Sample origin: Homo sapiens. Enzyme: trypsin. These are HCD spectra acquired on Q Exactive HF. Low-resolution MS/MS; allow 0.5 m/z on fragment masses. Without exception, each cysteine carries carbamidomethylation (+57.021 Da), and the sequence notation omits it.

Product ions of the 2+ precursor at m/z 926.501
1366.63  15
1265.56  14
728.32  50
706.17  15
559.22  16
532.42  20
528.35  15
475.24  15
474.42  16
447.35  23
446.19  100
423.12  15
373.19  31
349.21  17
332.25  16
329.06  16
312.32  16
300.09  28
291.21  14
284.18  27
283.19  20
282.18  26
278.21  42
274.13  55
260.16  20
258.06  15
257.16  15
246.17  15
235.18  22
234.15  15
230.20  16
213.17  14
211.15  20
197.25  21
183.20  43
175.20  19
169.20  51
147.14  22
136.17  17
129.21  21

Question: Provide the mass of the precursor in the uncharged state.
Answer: Neutral mass = 2 × (m/z − 1.00728) = 1850.987 Da.

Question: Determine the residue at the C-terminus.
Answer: Lysine [K].

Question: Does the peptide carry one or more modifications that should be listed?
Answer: No, nothing to report.

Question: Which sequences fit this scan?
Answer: ICVITLAESHPVLQSGK (0.99)

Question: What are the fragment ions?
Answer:
y1 147.14
y3 291.21
y7 728.32
y12 1265.56
y13 1366.63
b2 274.13
b3 373.19
y1-H2O 129.21
a2 246.17
y5 or y10-H2O++ 532.42